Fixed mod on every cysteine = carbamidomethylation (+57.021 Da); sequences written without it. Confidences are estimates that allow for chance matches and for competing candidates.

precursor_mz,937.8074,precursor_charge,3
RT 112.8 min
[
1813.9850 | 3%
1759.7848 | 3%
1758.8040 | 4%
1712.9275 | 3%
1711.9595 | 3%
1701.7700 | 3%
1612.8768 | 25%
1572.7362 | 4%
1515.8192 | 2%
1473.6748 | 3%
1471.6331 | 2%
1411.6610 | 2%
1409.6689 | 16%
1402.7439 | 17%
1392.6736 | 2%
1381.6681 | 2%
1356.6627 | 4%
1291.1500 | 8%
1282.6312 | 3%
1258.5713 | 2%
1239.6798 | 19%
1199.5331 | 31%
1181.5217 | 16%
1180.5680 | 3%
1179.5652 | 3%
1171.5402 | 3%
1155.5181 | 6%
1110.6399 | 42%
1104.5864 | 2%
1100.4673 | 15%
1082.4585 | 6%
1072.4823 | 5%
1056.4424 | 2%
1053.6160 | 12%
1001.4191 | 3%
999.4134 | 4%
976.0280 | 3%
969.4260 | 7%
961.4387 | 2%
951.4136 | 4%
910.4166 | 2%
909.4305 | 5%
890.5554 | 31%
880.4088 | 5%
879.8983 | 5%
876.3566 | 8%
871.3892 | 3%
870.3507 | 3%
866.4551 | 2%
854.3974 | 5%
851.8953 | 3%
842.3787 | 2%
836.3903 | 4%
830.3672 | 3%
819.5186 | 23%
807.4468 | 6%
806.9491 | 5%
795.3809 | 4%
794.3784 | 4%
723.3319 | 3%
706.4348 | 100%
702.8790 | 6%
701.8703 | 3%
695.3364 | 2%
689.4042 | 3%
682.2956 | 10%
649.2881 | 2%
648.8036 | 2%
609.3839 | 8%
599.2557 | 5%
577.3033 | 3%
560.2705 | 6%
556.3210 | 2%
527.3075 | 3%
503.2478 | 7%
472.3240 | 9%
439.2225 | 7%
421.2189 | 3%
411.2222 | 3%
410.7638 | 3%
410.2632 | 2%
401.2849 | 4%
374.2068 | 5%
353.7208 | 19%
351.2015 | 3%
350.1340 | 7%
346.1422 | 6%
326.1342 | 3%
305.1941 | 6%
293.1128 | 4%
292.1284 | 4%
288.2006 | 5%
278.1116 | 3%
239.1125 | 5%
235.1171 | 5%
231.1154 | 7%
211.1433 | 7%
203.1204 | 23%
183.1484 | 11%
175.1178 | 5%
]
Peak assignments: y6 = 706.4348 | y10 = 1110.6399 | y8 = 890.5554 | b12 = 1199.5331 | y14 = 1612.8768 | y7 = 819.5186 | a2 = 203.1204 | y11 = 1239.6798 | y6²⁺ = 353.7208 | y12 = 1402.7439 | b14 = 1409.6689 | b12-H2O = 1181.5217 | b11 = 1100.4673 | y9 = 1053.6160 | internal-PI-CO = 183.1484 | y4 = 472.3240 | y24²⁺ = 1291.1500 | y5 = 609.3839 | internal-PI = 211.1433 | internal-YEG = 350.1340 | b2 = 231.1154 | internal-PIYE = 503.2478 | b11-H2O = 1082.4585 | y5²⁺ = 305.1941 | y14²⁺ M+1 = 807.4468 | internal-PIYEG = 560.2705 | b3 = 346.1422 | internal-PIY = 374.2068 | internal-TH = 239.1125 | internal-PH = 235.1171 | y2 = 288.2006 | y14²⁺ = 806.9491 | y1 = 175.1178 | b17²⁺ = 879.8983 | internal-YE = 293.1128 | b17 = 1758.8040 | y3 = 401.2849 | b10 = 999.4134 | internal-GYA = 292.1284 | b15 = 1572.7362 | y25²⁺ = 1356.6627 | y24-NH3²⁺ = 1282.6312 | internal-PIYEGY = 723.3319 | y9²⁺ = 527.3075 | y6-NH3 = 689.4042 | y15 = 1711.9595 | a12 = 1171.5402 | y12²⁺ = 701.8703 | b16 = 1701.7700 | b16-H2O²⁺ = 842.3787 | b18²⁺ = 961.4387 | y13 = 1515.8192 | y7²⁺ = 410.2632 | b13²⁺ = 648.8036 | a14 = 1381.6681
Possible sequences:
1. VMDSGDGVTHTVPIYEGYALPHAILR	almost certain, 99%
Calculated mass: 2810.4061 Da
Mass error: -2.1 ppm
Explained intensity: 78%
Backbone bonds with an ion: 19 of 25

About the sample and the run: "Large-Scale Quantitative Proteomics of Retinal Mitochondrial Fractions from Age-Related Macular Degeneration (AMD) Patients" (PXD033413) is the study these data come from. Organism of origin: Homo sapiens. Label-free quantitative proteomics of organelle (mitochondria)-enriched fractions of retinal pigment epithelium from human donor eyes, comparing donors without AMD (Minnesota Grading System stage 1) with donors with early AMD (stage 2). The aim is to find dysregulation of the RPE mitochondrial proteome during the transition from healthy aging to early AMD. The sample: material: retinal pigment epithelium, organelle-enriched fraction; clinical group: early AMD (Minnesota Grading System stage 2). The sample was digested using trypsin. MS/MS acquired on Orbitrap Fusion Lumos.